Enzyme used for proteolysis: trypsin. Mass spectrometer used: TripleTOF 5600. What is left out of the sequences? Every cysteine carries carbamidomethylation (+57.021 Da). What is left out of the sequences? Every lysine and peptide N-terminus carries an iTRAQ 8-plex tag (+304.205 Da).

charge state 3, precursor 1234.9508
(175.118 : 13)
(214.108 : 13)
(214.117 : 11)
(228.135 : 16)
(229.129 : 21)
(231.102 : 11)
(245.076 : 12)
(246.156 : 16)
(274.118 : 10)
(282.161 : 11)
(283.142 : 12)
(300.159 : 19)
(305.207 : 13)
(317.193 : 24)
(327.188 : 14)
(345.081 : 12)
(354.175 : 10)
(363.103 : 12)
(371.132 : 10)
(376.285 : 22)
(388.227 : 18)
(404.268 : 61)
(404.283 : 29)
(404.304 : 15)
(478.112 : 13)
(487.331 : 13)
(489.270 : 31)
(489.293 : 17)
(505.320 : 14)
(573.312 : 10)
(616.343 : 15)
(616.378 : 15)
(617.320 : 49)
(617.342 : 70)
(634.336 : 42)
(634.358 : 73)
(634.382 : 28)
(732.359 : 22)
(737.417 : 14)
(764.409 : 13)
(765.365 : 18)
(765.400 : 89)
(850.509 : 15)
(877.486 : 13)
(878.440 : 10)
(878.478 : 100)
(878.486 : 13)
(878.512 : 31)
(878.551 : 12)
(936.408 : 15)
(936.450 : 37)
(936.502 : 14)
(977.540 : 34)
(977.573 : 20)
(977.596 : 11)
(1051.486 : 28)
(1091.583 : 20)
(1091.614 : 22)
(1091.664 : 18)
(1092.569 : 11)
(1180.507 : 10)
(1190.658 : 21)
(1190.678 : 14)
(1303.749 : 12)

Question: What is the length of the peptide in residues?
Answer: A total of 32 residues.

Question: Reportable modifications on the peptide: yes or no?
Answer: No.

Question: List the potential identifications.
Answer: VTEMLVNVLNICSDDELGSEEDGFDGATAAAR
Confidence: firm
Other possibilities: none

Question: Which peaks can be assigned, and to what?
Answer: y1 (175.118), int AAA (214.117), y2-17 (229.129), y2 (246.156), y3 (317.193), a1 (376.285), y4 (388.227), b1 (404.283), y5 (489.270), b2 (505.320), y7 (617.342), b3 (634.382), y8 (732.359), a4 (737.417), b4 (765.400), b5 (878.486), y10 (936.450), b6 (977.573), y11 (1051.486), b7 (1091.614), y12 (1180.507), b8 (1190.678), b9 (1303.749)

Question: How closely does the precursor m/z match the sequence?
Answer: Expected m/z 1234.9187; deviation +26.0 ppm.

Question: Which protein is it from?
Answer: Protein phosphatase 3 catalytic subunit alpha (Ppp3ca, P63329), residues 361 to 392.

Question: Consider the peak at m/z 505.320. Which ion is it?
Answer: The peak at m/z 505.320 belongs to b2, i.e. the first 2 residues (VT), charge 1+.